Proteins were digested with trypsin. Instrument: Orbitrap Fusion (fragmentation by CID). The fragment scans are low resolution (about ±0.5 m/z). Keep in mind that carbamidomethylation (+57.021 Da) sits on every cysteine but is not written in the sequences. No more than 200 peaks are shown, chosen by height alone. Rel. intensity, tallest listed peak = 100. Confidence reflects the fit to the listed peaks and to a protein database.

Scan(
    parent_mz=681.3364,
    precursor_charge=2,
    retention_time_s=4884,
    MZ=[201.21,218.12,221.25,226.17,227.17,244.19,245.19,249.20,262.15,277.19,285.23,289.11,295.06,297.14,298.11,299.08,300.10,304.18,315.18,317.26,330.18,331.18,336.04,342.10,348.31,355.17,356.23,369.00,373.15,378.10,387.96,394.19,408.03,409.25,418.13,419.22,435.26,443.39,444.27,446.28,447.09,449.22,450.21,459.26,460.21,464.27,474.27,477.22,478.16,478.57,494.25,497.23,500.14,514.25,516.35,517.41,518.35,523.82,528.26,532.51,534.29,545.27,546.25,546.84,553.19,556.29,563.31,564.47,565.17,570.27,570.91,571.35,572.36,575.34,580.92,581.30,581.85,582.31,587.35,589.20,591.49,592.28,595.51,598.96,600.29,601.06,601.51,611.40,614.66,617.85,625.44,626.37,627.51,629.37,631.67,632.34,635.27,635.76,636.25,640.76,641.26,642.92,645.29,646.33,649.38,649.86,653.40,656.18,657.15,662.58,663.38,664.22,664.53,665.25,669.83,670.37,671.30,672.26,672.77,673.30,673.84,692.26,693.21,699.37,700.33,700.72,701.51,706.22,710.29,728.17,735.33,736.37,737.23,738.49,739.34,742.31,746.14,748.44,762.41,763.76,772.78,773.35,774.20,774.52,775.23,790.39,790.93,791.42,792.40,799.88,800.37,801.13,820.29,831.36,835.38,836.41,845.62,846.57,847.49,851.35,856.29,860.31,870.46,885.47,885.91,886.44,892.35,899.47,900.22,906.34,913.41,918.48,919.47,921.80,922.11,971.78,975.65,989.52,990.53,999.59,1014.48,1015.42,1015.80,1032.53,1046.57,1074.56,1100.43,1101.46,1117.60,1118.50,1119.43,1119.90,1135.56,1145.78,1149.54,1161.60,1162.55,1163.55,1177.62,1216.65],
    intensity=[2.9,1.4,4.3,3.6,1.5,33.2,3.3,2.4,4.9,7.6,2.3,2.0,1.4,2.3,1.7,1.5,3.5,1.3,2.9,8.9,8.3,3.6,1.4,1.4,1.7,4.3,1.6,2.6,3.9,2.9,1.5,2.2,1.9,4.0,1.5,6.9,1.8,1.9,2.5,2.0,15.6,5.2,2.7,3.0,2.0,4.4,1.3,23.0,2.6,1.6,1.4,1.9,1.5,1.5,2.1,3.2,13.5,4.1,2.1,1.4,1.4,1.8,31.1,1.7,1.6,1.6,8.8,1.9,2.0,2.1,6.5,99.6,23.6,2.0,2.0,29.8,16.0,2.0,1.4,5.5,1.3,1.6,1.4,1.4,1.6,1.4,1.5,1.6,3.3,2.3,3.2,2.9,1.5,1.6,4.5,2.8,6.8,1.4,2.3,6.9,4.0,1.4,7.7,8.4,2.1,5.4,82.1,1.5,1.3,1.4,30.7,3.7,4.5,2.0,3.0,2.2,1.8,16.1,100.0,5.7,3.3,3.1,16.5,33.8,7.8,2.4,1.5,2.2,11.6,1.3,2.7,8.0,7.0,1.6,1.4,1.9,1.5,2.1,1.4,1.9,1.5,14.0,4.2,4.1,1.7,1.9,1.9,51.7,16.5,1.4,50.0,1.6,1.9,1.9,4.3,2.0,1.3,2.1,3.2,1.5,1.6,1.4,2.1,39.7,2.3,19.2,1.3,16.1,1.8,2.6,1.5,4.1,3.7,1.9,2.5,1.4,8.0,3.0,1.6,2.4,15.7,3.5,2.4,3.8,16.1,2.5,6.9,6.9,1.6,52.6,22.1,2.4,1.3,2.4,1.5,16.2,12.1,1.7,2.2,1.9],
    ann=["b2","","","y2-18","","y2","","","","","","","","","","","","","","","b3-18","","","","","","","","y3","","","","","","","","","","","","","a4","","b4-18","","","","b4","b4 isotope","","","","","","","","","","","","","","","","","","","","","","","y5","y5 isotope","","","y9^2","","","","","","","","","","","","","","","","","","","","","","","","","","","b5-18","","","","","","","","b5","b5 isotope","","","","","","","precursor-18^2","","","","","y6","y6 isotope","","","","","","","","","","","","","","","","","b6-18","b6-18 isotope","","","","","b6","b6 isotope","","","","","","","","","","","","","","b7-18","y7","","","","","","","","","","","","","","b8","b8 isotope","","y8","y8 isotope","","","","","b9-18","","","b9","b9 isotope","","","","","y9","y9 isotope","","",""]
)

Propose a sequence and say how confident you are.
  VTFEWQPTEPK (0.99)